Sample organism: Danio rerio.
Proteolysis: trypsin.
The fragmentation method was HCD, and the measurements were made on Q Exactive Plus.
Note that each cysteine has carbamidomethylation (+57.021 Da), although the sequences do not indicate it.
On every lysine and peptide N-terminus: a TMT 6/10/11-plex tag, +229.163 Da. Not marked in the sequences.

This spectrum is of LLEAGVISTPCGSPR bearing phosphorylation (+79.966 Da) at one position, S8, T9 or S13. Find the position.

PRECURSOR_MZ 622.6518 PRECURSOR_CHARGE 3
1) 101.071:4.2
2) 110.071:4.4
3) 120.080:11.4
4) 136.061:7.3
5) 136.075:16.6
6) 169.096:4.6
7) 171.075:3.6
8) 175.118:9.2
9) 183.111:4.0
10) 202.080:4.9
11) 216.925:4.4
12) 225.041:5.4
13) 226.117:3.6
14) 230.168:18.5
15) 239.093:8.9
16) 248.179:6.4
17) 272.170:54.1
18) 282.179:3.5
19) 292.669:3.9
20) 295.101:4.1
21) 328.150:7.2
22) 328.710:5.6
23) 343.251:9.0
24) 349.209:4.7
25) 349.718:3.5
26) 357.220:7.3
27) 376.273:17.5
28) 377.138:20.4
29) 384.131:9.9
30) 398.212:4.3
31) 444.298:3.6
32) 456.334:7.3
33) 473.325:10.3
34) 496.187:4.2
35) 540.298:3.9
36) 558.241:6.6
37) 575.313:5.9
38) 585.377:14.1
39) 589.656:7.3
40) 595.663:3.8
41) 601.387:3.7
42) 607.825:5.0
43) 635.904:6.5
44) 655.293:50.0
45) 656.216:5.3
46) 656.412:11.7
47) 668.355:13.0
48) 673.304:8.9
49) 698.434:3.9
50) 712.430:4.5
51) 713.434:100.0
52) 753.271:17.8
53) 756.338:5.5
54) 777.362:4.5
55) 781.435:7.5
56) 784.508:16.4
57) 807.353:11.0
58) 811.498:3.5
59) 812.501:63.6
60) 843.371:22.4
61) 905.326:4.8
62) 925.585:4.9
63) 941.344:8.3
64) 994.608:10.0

The position is S13, as in LLEAGVISTPCGS(ph)PR. Fits S13, not T9: y6^2 at 377.138, y5 at 656.216 and y6 at 753.271. S13, not S8, is consistent with y6^2 at 377.138, y5 at 656.216 and y6 at 753.271.

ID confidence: high, 99%
Labelled peaks:
- 713.434: b5
- 812.501: b6
- 272.170: y2
- 655.293: y6-98
- 843.371: y8-98
- 377.138: y6^2
- 230.168: tag ion
- 753.271: y6
- 784.508: a6
- 585.377: b3
- 656.412: b4
- 994.608: b8-18
- 175.118: y1
- 343.251: b1
- 941.344: y8
- 456.334: b2
- 328.150: y6-98^2
- 558.241: y5-98
- 756.338: y7-98
- 656.216: y5
- 925.585: b7
- 398.212: y4-98
- 496.187: y4